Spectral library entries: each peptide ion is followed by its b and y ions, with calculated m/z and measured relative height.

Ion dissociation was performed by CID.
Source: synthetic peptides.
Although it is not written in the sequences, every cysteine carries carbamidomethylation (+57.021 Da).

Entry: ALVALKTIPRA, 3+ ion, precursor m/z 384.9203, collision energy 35
697.46; 3 <b7> | 557.34; 5 <y5> | 541.36; 6 <y10^2> | 484.82; 100 <y9^2> | 468.32; 2 <b5>
456.29; 1 <y4> | 435.28; 17 <y8^2> | 405.78; 4 <b8^2> | 399.76; 3 <y7^2> | 355.23; 2 <b4>
349.23; 2 <b7^2> | 343.21; 19 <y3> | 298.71; 5 <b6^2> | 284.20; 4 <b3> | 185.13; 16 <b2>
172.11; 1 <y3^2>

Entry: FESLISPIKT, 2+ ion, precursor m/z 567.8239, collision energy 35
1015.58; 15 <b9> | 987.57; 2 <y9> | 887.49; 40 <b8> | 858.53; 89 <y8> | 774.40; 3 <b7>
771.50; 10 <y7> | 677.35; 19 <b6> | 658.41; 37 <y6> | 590.32; 41 <b5> | 545.33; 100 <y5>
508.29; 6 <b9^2> | 494.29; 4 <y9^2> | 477.23; 13 <b4> | 458.30; 31 <y4> | 429.77; 3 <y8^2>
364.15; 11 <b3> | 361.24; 1 <y3> | 329.71; 2 <y6^2> | 277.12; 56 <b2> | 248.16; 18 <y2>

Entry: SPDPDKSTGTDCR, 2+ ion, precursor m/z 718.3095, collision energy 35
1251.53; 3 <y11> | 1136.50; 13 <y10> | 1101.47; 44 <b11> | 1039.45; 1 <y9> | 924.42; 13 <y8>
828.37; 1 <b8> | 796.33; 23 <y7> | 709.29; 32 <y6> | 674.79; 3 <y12^2> | 640.29; 5 <b6>
626.27; 35 <y11^2> | 608.25; 7 <y5> | 568.75; 100 <y10^2> | 551.22; 4 <y4> | 520.23; 4 <y9^2>
512.20; 7 <b5> | 462.71; 7 <y8^2> | 450.18; 1 <y3> | 335.15; 50 <y2> | 300.12; 5 <b3>

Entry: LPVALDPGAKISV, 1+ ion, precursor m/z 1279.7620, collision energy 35
1166.68; 2 <y12> | 1162.68; 14 <b12> | 1075.65; 42 <b11> | 1069.63; 4 <y11> | 970.56; 10 <y10>
962.57; 16 <b10> | 899.52; 2 <y9> | 834.47; 16 <b9> | 786.44; 5 <y8> | 763.43; 2 <b8>
671.41; 100 <y7> | 609.36; 14 <b6> | 446.30; 2 <y4>

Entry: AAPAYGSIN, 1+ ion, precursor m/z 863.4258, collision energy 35
731.37; 61 <b8> | 721.35; 100 <y7> | 618.29; 19 <b7> | 553.26; 28 <y5> | 531.26; 5 <b6>
474.23; 10 <b5> | 311.17; 1 <b4>

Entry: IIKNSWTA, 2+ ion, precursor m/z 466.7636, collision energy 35
843.47; 2 <b7> | 819.44; 7 <y7> | 742.42; 15 <b6> | 706.35; 100 <y6> | 578.26; 3 <y5>
556.35; 4 <b5> | 422.24; 48 <b7^2> | 410.22; 2 <y7^2> | 377.18; 4 <y3> | 371.72; 2 <b6^2>
355.27; 2 <b3> | 227.18; 30 <b2> | 191.10; 9 <y2>

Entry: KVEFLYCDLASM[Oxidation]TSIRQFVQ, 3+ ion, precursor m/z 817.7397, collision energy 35
1239.61; 1 <b10> | 1162.06; 1 <y19^2> | 1153.07; 100 <b19^2> | 1103.54; 36 <b18^2> | 1030.00; 15 <b17^2>
978.54; 2 <y8> | 965.97; 7 <b16^2> | 917.93; 1 <y15^2> | 887.92; 5 <b15^2> | 877.49; 2 <y7>
790.46; 7 <y6> | 787.87; 3 <b13^2> | 780.43; 3 <b6> | 737.34; 5 <b12^2> | 677.37; 7 <y5>
620.31; 1 <b10^2> | 617.37; 1 <b5> | 521.27; 1 <y4> | 246.14; 1 <y2>

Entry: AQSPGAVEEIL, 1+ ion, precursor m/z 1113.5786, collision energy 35
982.48; 100 <b10> | 914.48; 34 <y9> | 869.40; 19 <b9> | 827.45; 74 <y8> | 740.36; 7 <b8>
611.31; 10 <b7> | 512.25; 1 <b6>

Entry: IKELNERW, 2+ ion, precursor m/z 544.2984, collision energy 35
974.51; 2 <y7> | 883.50; 4 <b7> | 846.41; 100 <y6> | 727.40; 3 <b6> | 717.37; 29 <y5>
604.28; 17 <y4> | 490.24; 5 <y3> | 487.76; 57 <y7^2> | 484.31; 5 <b4> | 442.25; 18 <b7^2>
371.23; 14 <b3> | 361.20; 8 <y2> | 242.66; 2 <b4^2> | 242.19; 15 <b2> | 205.10; 5 <y1>

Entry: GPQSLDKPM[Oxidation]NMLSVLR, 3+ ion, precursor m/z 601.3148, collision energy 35
1076.56; 2 <y9> | 832.47; 4 <y7> | 824.43; 22 <y14^2> | 760.40; 100 <y13^2> | 726.38; 2 <b7>
718.43; 12 <y6> | 716.89; 33 <y12^2> | 708.34; 2 <b13^2> | 664.82; 5 <b12^2> | 660.34; 80 <y11^2>
608.28; 2 <b11^2> | 587.39; 22 <y5> | 542.76; 1 <b10^2> | 538.78; 16 <y9^2> | 485.74; 2 <b9^2>
483.26; 10 <b5> | 474.30; 16 <y4> | 387.27; 3 <y3> | 370.17; 3 <b4> | 288.20; 1 <y2>
283.14; 3 <b3>

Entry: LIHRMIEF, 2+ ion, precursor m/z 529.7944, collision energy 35
893.50; 7 <b7> | 832.41; 29 <y6> | 764.46; 34 <b6> | 695.35; 10 <y5> | 651.38; 9 <b5>
539.25; 1 <y4> | 520.34; 38 <b4> | 473.25; 10 <y7^2> | 447.25; 100 <b7^2> | 416.71; 98 <y6^2>
408.21; 12 <y3> | 382.73; 10 <b6^2> | 364.23; 7 <b3> | 326.19; 3 <b5^2> | 295.13; 4 <y2>
227.18; 6 <b2> | 166.09; 4 <y1>

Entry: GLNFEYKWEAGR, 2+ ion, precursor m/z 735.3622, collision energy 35
1299.61; 7 <y10> | 1295.61; 2 <b11> | 1238.58; 4 <b10> | 1185.57; 17 <y9> | 1167.55; 14 <b9>
1038.50; 61 <y8> | 909.46; 92 <y7> | 852.43; 3 <b7> | 746.39; 45 <y6> | 724.33; 7 <b6>
706.85; 16 <y11^2> | 650.31; 66 <y10^2> | 619.80; 28 <b10^2> | 618.30; 100 <y5> | 593.29; 20 <y9^2>
584.28; 2 <b9^2> | 561.27; 7 <b5> | 519.76; 3 <b8^2> | 455.23; 5 <y7^2> | 432.22; 31 <y4>
373.70; 3 <y6^2> | 303.18; 24 <y3> | 285.16; 6 <b3> | 232.14; 3 <y2>

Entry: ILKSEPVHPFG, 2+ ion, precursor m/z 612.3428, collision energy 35
997.51; 19 <y9> | 904.53; 61 <b8> | 869.42; 63 <y8> | 782.38; 10 <y7> | 767.47; 7 <b7>
653.34; 37 <y6> | 574.83; 16 <b10^2> | 571.34; 21 <b5> | 556.29; 24 <y5> | 501.29; 5 <b9^2>
499.26; 100 <y9^2> | 457.22; 6 <y4> | 452.77; 5 <b8^2> | 442.30; 9 <b4> | 355.27; 6 <b3>
327.17; 2 <y6^2> | 320.16; 45 <y3> | 227.18; 4 <b2> | 223.11; 4 <y2>

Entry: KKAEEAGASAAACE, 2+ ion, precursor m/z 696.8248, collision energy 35
1264.55; 5 <y13> | 1245.59; 2 <b13> | 1136.45; 3 <y12> | 1085.56; 100 <b12> | 1065.42; 3 <y11>
1014.52; 55 <b11> | 943.48; 35 <b10> | 936.37; 7 <y10> | 872.45; 15 <b9> | 807.33; 11 <y9>
785.42; 36 <b8> | 736.29; 11 <y8> | 714.38; 7 <b7> | 679.27; 63 <y7> | 657.36; 31 <b6>
632.78; 8 <y13^2> | 623.30; 62 <b13^2> | 608.23; 19 <y6> | 586.32; 15 <b5> | 543.28; 28 <b12^2>
521.20; 8 <y5> | 507.76; 8 <b11^2> | 472.25; 3 <b10^2> | 457.28; 8 <b4> | 450.17; 8 <y4>
379.13; 10 <y3> | 328.23; 2 <b3> | 308.09; 42 <y2> | 257.20; 2 <b2>